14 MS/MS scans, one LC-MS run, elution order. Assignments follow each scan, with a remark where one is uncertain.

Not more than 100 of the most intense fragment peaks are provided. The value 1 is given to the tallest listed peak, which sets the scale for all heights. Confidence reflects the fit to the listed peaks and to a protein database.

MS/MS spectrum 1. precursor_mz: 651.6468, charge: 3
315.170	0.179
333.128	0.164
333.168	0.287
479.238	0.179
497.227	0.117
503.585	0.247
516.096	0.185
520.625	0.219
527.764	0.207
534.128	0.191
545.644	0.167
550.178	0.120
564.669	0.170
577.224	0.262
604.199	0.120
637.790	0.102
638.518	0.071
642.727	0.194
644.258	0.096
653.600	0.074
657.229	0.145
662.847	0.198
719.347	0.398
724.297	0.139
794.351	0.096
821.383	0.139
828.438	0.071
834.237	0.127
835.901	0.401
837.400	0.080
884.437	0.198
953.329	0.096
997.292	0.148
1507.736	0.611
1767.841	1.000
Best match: NAPYAGGYTTEHYGRPAK (confidence 0.90)
Modifications: none | Backbone bonds with an ion: 5 of 17 | Protein: N-formylglutamate deformylase (CCNA_00780, A0A0H3C4L3) | Organism: Caulobacter vibrioides | Order taken from the database: N1-A2, A5-Y8, T9-E11, H12-K18
Labelled peaks:
- b8, 794.351
- y7, 828.438
- y15 2+, 835.901
- y16 2+, 884.437
- y14, 1507.736
- y16, 1767.841

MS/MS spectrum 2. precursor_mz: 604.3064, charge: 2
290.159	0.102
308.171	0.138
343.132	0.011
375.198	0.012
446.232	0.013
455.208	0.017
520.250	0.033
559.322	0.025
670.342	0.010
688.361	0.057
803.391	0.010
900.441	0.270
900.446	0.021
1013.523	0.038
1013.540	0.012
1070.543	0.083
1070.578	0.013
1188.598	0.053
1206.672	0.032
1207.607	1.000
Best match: HGLPDEIAAER (confidence 0.99)
Modifications: none | Backbone bonds with an ion: 8 of 10 | Protein: DUF4112 domain-containing protein (CCNA_02460, A0A0H3CAI2) | Organism: Caulobacter vibrioides | Order taken from the database: A9-R11
Labelled peaks:
- b3-H2O, 290.159
- b3, 308.171
- y3, 375.198
- y4, 446.232
- b5, 520.250
- y5, 559.322
- y6, 688.361
- y7, 803.391
- y8, 900.441
- y9, 1013.523
- y10, 1070.543
- precursor, 1207.607

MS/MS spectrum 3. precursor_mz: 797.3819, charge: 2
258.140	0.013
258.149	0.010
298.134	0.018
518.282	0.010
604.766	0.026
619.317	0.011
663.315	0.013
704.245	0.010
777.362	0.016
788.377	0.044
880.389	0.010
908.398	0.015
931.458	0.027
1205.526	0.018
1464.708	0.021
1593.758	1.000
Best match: EYRVDNMPAEIEK (confidence 0.90)
Modifications: none | Backbone bonds with an ion: 6 of 12 | Protein: Glutamyl-tRNA(Gln) amidotransferase subunit A (gatA, B8GZJ5) | Organism: Caulobacter vibrioides | Order taken from the database: Y2-D5, P8-A9, I11-K13
Labelled peaks:
- y2-H2O, 258.140
- y4, 518.282
- b5, 663.315
- b6, 777.362
- precursor-H2O 2+, 788.377
- b7, 908.398
- y8, 931.458
- b10, 1205.526
- y12, 1464.708
- precursor, 1593.758

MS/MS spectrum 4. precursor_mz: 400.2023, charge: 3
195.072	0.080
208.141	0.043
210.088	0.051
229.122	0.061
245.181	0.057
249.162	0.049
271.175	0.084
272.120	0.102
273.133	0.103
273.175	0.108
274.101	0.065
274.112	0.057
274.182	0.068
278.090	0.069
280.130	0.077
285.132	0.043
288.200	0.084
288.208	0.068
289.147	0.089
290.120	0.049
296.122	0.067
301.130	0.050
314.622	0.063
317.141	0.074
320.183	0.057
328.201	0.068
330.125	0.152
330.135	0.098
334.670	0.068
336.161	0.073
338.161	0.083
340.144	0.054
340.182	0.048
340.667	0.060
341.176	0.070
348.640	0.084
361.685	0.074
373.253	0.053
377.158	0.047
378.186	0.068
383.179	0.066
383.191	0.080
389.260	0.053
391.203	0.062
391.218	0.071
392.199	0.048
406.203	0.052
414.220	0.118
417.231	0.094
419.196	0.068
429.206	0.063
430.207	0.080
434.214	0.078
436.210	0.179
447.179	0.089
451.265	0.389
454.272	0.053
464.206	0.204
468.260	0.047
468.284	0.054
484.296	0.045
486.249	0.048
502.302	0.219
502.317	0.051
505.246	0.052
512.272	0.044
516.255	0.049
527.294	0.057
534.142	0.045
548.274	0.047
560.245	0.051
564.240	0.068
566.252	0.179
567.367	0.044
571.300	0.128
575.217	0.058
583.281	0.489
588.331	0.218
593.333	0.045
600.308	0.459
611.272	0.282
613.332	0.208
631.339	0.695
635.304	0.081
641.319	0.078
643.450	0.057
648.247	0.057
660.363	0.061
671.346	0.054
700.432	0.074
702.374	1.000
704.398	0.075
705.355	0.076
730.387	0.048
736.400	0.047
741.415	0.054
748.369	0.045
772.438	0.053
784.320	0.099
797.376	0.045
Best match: RC(cam)FFHYIR (confidence 0.99)
Modifications: carbamidomethylation on C2 | Backbone bonds with an ion: 5 of 7 | Protein: ATP-dependent protease subunit (CCNA_01522, A0A0H3C7K1) | Organism: Caulobacter vibrioides | Order taken from the database: R1-C2, I7-R8
Labelled peaks:
- y2-NH3, 271.175
- y2, 288.200
- a2, 289.147
- b2, 317.141
- a3, 436.210
- b3-NH3, 447.179
- y3, 451.265
- b3, 464.206
- y4-NH3, 571.300
- a4, 583.281
- y4, 588.331
- b4, 611.272

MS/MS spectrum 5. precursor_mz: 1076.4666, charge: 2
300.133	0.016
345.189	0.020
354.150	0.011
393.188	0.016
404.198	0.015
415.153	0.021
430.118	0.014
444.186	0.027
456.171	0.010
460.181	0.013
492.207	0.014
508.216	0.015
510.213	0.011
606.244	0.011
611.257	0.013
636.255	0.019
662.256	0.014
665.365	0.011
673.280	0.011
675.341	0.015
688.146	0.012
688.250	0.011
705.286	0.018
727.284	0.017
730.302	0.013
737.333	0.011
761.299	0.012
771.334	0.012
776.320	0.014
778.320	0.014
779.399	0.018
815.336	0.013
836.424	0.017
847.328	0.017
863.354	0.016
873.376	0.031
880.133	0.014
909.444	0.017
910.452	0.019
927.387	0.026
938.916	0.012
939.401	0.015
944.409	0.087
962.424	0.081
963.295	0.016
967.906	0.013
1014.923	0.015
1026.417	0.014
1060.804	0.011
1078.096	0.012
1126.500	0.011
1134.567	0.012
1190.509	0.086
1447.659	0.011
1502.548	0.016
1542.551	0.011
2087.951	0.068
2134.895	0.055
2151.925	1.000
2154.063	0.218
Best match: FAGDENAASVPDQNDLDAM(ox)R (confidence 0.90)
Modifications: oxidation on M19 | Backbone bonds with an ion: 7 of 19 | Protein: Metalloprotease MmpA (mmpA, Q9A710) | Organism: Caulobacter vibrioides | Order taken from the database: F1-G3, D4-A7, P11-L16, A18-R20
Labelled peaks:
- y3, 393.188
- y4, 508.216
- b7-NH3, 688.250
- b7, 705.286
- b8, 776.320
- b9, 863.354
- y17 2+, 938.916
- b10-H2O, 944.409
- b10, 962.424
- y10, 1190.509
- y13, 1447.659
- precursor, 2151.925

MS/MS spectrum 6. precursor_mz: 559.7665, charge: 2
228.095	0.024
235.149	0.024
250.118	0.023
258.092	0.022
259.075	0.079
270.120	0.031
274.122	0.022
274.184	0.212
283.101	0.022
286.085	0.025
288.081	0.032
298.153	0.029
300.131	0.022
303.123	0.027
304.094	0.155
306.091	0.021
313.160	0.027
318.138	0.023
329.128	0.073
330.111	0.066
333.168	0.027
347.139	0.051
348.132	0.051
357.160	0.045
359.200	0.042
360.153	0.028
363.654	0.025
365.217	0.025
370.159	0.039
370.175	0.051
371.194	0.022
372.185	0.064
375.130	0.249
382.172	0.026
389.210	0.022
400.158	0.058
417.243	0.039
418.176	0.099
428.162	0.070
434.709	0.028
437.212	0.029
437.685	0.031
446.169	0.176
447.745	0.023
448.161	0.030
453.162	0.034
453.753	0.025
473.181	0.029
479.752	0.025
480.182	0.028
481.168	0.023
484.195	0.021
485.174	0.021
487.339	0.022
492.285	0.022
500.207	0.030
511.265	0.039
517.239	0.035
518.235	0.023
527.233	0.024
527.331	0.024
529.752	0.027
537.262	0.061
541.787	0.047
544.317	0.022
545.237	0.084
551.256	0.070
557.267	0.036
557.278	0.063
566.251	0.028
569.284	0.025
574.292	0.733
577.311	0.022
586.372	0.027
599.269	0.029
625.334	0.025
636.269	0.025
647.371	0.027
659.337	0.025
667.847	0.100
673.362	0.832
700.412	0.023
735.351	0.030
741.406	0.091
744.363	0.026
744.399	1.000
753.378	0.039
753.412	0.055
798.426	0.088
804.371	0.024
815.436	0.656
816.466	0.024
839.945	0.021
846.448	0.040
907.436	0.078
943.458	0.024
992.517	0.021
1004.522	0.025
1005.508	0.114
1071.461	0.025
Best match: (ac)-M(ox)AGGADRGAVR (confidence 0.25)
Labelled peaks:
- y2, 274.184
- b4, 375.130
- b5-H2O, 428.162
- b5, 446.169
- precursor-NH3 2+, 551.256
- y6, 673.362
- y7, 744.399

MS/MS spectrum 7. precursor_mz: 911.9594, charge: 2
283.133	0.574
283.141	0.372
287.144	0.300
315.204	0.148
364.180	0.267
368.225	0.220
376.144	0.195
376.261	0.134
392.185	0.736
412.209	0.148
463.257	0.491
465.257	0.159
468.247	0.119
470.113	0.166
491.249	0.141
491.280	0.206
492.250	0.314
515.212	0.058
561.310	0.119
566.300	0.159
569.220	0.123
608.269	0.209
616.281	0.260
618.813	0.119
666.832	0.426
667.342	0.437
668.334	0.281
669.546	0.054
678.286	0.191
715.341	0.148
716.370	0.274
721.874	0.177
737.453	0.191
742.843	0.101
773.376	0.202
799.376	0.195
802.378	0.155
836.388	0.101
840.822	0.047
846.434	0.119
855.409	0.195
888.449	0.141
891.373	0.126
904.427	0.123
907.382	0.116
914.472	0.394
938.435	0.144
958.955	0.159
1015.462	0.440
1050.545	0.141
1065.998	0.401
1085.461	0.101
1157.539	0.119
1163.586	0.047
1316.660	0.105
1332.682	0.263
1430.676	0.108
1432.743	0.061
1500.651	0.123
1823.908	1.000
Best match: LDYVPANITSEEDTKK (confidence 0.90)
Modifications: none | Backbone bonds with an ion: 7 of 15 | Protein: Glucose-6-phosphate 1-dehydrogenase (zwf, A0A0H3C940) | Organism: Caulobacter vibrioides | Order taken from the database: D2-Y3, P5-N7, I8-T9, S10-E12, T14-K16
Labelled peaks:
- int. PAN, 283.141
- a3, 364.180
- y3, 376.261
- b3, 392.185
- a4, 463.257
- b4, 491.249
- y4, 491.280
- y12 2+, 666.832
- y13 2+, 716.370
- b7, 773.376
- y7, 836.388
- y15 2+, 855.409
- y9, 1050.545
- y12, 1332.682

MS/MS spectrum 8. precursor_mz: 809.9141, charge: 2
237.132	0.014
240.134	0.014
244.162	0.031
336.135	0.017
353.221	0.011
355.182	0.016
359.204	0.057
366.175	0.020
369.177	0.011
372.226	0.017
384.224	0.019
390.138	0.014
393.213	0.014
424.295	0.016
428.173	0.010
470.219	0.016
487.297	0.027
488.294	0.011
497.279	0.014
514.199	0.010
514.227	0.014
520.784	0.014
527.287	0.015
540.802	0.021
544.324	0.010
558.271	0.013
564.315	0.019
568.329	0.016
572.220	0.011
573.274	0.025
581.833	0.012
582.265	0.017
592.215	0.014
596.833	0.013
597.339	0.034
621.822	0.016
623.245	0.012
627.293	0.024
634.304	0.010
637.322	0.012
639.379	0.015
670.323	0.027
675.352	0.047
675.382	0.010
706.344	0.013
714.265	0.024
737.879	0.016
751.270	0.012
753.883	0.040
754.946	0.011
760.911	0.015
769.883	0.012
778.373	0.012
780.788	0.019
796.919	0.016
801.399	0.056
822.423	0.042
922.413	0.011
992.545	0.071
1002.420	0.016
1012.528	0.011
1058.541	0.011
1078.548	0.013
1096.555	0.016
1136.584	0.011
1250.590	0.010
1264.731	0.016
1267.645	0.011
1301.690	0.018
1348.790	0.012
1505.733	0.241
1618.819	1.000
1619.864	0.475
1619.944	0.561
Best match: IPAANC(cam)GLFGMKPSR (confidence 0.98)
Modifications: carbamidomethylation on C6 | Backbone bonds with an ion: 7 of 14 | Protein: Amidase family protein (CCNA_01384, A0A0H3C7T1) | Organism: Caulobacter vibrioides | Order taken from the database: P2-A4, N5-C6, G7-L8, G10-M11, P13-R15
Labelled peaks:
- b4, 353.221
- y3, 359.204
- y4, 487.297
- b6, 627.293
- b13-H2O 2+, 670.323
- y6, 675.352
- precursor-NH3 2+, 801.399
- y7, 822.423
- y9, 992.545
- y14, 1505.733
- precursor, 1618.819

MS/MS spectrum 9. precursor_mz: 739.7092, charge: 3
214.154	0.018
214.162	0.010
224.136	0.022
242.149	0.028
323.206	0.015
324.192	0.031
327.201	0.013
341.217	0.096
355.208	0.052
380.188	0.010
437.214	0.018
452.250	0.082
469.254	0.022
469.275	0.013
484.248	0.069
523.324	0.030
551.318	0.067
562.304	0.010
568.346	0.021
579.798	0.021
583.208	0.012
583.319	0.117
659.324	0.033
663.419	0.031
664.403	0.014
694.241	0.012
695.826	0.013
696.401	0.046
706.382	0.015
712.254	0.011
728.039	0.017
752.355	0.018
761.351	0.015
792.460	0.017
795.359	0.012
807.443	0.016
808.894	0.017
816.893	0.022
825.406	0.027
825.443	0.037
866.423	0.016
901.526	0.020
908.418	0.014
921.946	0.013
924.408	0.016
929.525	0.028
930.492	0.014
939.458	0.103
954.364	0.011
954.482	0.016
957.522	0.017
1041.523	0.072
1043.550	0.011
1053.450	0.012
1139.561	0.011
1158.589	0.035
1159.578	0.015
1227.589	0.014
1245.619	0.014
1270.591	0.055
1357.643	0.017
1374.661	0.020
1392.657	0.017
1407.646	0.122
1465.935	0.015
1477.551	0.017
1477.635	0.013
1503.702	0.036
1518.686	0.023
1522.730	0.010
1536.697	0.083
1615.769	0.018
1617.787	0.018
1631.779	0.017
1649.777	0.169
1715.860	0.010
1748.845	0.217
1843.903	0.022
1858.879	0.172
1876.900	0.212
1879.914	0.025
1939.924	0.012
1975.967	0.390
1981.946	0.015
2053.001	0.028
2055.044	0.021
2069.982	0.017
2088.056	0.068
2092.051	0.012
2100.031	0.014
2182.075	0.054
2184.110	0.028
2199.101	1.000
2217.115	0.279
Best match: QLVQVLEHGGDSEELVEHAK (confidence 0.99)
Modifications: none | Backbone bonds with an ion: 14 of 19 | Protein: GTP pyrophosphokinase rsh (spoT, A0A0H3C9W6) | Organism: Caulobacter vibrioides | Order taken from the database: Q1-L2, G9-D11, H18-K20
Labelled peaks:
- a2, 214.154
- b2-H2O, 224.136
- b2, 242.149
- b3-H2O, 323.206
- b3-NH3, 324.192
- int. VQV, 327.201
- b3, 341.217
- y3, 355.208
- int. LEHG, 437.214
- b4-NH3, 452.250
- b4, 469.275
- y4, 484.248
- b5-NH3, 551.318
- b5, 568.346
- b11-H2O 2+, 579.798
- y5, 583.319
- y18 3+, 659.324
- b6-H2O, 663.419
- b6-NH3, 664.403
- y6, 696.401
- b14-H2O 2+, 752.355
- b14 2+, 761.351
- b7-H2O, 792.460
- y7-H2O, 807.443
- b15-H2O 2+, 808.894
- y7, 825.443
- y16-NH3 2+, 866.423
- b8-H2O, 929.525
- b8-NH3, 930.492
- y8, 954.482
- y9, 1041.523
- b10-H2O, 1043.550
- b11-H2O, 1158.589
- b11-NH3, 1159.578
- b12-H2O, 1245.619
- y12, 1270.591
- b13-H2O, 1374.661
- b13, 1392.657
- y13, 1407.646
- b14-H2O, 1503.702
- y14-H2O, 1518.686
- y14, 1536.697
- b15-NH3, 1617.787
- y15-H2O, 1631.779
- y15, 1649.777
- b16-H2O, 1715.860
- y16, 1748.845
- y17-H2O, 1858.879
- y17, 1876.900
- y18, 1975.967
- b18-H2O, 1981.946
- b19-H2O, 2053.001
- precursor, 2217.115

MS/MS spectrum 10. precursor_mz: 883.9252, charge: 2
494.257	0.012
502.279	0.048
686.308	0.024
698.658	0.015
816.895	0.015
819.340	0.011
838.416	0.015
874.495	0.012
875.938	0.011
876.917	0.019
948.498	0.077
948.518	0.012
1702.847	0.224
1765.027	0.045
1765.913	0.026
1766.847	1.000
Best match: M(ox)LQESVDALFDNGRR (confidence 0.60)
Labelled peaks:
- y4, 502.279
- b6-H2O, 686.308
- b7, 819.340
- y8, 948.498
- precursor, 1766.847

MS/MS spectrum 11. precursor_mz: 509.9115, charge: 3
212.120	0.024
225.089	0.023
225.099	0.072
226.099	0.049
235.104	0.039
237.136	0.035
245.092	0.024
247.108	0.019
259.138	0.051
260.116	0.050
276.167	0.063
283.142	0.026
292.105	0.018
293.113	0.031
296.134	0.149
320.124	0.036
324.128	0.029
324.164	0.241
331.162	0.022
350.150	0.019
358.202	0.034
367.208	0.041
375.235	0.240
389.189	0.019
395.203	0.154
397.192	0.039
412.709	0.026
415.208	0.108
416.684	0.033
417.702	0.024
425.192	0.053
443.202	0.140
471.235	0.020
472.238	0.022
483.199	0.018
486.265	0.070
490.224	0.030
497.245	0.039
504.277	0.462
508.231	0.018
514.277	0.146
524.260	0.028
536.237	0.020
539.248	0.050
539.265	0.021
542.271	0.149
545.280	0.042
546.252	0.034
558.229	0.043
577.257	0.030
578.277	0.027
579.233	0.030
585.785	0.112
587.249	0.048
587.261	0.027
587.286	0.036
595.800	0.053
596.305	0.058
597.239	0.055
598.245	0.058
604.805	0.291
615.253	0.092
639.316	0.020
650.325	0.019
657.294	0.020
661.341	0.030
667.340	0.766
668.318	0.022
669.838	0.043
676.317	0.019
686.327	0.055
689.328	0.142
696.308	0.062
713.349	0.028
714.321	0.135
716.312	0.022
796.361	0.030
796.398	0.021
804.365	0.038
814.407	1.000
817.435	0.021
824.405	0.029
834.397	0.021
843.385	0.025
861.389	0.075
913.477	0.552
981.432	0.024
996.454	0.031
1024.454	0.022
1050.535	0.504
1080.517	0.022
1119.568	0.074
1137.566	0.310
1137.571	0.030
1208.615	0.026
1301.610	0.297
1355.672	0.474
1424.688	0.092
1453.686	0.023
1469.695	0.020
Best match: GDFASHVFYEVTR (confidence 0.99)
Modifications: none | Backbone bonds with an ion: 10 of 12 | Protein: 4-hydroxy-2-oxoglutarate aldolase/2-dehydro-3-deoxyphosphogluconate aldolase (CCNA_01562, A0A0H3C6Y5) | Organism: Caulobacter vibrioides | Order taken from the database: G1-D2, T12-R13
Labelled peaks:
- int. SH, 225.099
- int. HV, 237.136
- y2-NH3, 259.138
- y2, 276.167
- int. YE, 293.113
- int. ASH, 296.134
- b3, 320.124
- int. SHV, 324.164
- y3, 375.235
- int. ASHV, 395.203
- int. FASH, 443.202
- int. SHVF, 471.235
- y4-H2O, 486.265
- y4, 504.277
- int. VFYE, 539.248
- b10 2+, 577.257
- a6, 587.261
- y10-H2O 2+, 595.800
- y10-H2O 2+ iso1, 596.305
- b6-H2O, 597.239
- y10 2+, 604.805
- b6, 615.253
- y5, 667.340
- a7, 686.327
- b7-H2O, 696.308
- b7, 714.321
- y6-H2O, 796.398
- y6, 814.407
- b8-H2O, 843.385
- b8, 861.389
- y7, 913.477
- a9, 996.454
- b9, 1024.454
- y8, 1050.535
- y9-H2O, 1119.568
- y9, 1137.571
- y10, 1208.615
- y11, 1355.672
- y12-NH3, 1453.686

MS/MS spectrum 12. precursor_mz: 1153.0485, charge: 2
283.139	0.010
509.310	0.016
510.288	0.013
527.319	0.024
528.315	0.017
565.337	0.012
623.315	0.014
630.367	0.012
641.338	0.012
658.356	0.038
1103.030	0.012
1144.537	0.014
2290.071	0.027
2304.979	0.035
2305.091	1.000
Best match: NVSLLMPEPYQSAHDGYLDR (confidence 0.60)
Labelled peaks:
- b3-H2O, 283.139
- b5-H2O, 509.310
- b5-NH3, 510.288
- b5, 527.319
- y5, 623.315
- a6, 630.367
- b6-NH3, 641.338
- b6, 658.356
- precursor-NH3 2+, 1144.537
- precursor, 2305.091

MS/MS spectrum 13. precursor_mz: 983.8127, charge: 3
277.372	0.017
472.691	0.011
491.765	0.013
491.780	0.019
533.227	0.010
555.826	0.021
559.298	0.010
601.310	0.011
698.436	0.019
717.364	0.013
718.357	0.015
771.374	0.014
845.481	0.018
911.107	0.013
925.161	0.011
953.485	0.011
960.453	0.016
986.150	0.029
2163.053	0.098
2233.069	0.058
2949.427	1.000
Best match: AFAEGQLAPHSADWDENKHFPVDVLR (confidence 0.60)
Labelled peaks:
- y8 2+, 491.780
- y9 2+, 555.826
- b7, 717.364
- b8-NH3, 771.374
- y7, 845.481
- y19, 2233.069
- precursor, 2949.427

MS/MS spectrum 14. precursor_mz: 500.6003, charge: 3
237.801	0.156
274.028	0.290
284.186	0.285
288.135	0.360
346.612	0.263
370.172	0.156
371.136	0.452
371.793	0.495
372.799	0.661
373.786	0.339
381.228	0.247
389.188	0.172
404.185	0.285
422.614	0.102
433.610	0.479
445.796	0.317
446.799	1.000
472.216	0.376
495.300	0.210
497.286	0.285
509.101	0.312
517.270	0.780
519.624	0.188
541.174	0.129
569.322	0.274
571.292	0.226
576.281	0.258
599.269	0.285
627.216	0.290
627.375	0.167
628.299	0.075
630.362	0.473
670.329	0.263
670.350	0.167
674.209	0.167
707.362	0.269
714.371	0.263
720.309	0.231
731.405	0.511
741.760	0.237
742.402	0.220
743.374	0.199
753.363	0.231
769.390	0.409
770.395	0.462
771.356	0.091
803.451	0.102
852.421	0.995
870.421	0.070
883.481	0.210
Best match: VPDTWVATLLDNR (confidence 0.90)
Modifications: none | Backbone bonds with an ion: 4 of 12 | Protein: histidine kinase (CCNA_03003, A0A0H3CB64) | Organism: Caulobacter vibrioides | Order taken from the database: V1-A7, D11-R13
Labelled peaks:
- y3, 404.185
- y4, 517.270
- y5, 630.362
- y6-NH3, 714.371
- y6, 731.405
- b7, 769.390
- b8-H2O, 852.421
- b8, 870.421

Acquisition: Species of origin: Caulobacter vibrioides NA1000. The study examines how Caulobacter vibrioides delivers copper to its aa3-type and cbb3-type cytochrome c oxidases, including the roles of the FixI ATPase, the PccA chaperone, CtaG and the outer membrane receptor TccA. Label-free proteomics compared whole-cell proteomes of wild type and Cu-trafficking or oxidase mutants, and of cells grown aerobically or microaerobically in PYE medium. Sample conditions: strain: NA1000; material: whole cells. Enzyme: trypsin. Mass spectrometer used: timsTOF Pro.